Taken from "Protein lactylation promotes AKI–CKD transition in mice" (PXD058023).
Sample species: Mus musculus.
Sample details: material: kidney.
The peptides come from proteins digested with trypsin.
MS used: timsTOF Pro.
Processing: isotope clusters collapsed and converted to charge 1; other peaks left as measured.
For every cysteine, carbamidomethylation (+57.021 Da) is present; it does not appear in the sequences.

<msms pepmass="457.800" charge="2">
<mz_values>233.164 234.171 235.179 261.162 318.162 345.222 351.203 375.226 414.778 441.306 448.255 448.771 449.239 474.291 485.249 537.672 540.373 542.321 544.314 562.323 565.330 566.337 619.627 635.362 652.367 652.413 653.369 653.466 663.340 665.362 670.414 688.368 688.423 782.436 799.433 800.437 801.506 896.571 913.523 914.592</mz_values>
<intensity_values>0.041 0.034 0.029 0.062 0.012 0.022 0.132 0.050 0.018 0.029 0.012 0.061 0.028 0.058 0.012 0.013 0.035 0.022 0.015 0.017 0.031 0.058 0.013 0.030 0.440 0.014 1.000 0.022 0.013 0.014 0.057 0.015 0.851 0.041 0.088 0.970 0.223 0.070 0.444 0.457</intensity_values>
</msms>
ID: LIK(hib)VLDK, probability 85%
PTMs: hydroxyisobutyrylation on K3; Elemental formula: C43H79N9O12; Calculated mass: 913.5848 Da; Precursor neutral mass: 913.585 Da; Stretches of unproven order: D6-K7
Assigned peaks:
- y5, 688.423
- parent, 914.592
- y6, 801.506
- y4, 474.291
- y5-H2O, 670.414
- y3, 375.226
- b4, 540.373
- b3, 441.306
- internal K(hib)VLD, 542.321
- b5, 653.466